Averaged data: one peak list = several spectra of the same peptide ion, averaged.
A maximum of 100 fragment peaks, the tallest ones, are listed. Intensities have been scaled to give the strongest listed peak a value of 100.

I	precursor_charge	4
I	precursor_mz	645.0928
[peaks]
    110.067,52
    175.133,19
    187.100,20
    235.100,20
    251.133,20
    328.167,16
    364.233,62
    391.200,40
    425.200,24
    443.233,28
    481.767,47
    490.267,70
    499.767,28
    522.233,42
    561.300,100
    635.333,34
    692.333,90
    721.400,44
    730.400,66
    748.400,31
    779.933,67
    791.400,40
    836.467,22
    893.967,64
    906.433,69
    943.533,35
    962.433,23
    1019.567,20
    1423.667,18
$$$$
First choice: ILHPSEAHILFSNVLDVMAVSER, probability 99%
Elemental formula: C115H185N31O34S | Calculated monoisotopic mass: 2576.3421 Da | Intensity explained: 76% | Protein: Ephexin-1 (Ngef, Q5BKC9) | Location: 299-321 | Protein's organism: Rattus norvegicus | Stretches of unproven order: I1-H3, P4-A7, L10-N13, S21-R23
Assignments: y3 391.200; y4 490.267; y5 561.300; y6 692.333; y7 791.400; y8 906.433; b3 364.233; b7 748.400; b8++ 443.233; b9++ 499.767; b13++ 730.400; b14++ 779.933; b15++ 836.467; b16++ 893.967; b17++ 943.533; y3-H2O++ 187.100; b13-H2O++ 721.400; int(PSEAH) 522.233

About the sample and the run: Material from Rattus norvegicus was analysed. The experiment used CID for fragmentation.